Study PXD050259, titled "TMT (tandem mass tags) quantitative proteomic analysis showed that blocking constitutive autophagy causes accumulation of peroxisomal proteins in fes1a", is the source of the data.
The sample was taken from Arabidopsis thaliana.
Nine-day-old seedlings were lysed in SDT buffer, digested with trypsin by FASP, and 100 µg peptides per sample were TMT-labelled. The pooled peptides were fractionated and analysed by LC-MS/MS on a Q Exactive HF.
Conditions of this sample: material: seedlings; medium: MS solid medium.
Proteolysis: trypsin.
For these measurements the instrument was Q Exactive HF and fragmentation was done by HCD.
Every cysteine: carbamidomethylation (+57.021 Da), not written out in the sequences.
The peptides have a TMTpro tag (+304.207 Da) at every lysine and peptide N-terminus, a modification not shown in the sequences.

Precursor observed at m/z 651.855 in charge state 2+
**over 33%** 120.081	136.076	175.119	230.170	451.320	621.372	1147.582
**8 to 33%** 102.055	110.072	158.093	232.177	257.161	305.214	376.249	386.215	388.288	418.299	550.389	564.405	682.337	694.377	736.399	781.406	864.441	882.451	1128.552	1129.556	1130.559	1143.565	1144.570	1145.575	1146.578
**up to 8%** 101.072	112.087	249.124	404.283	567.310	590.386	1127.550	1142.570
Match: FDDVTFVR
Match probability: 0.99
Formula: C54[13C]7H92N12[15N]2O17
Calculated mass: 1301.6940 Da
Explained intensity: 39%
Residues whose order the peaks leave open: F1-D2, F6-V7
Fragment ions:
112.087	Imm-R-NH3
120.081	Imm-F
158.093	y1-NH3
175.119	y1
257.161	y2-NH3
305.214	cleaved tag
567.310	b2
621.372	y5
682.337	b3
736.399	y6
781.406	b4
864.441	b5-H2O
882.451	b5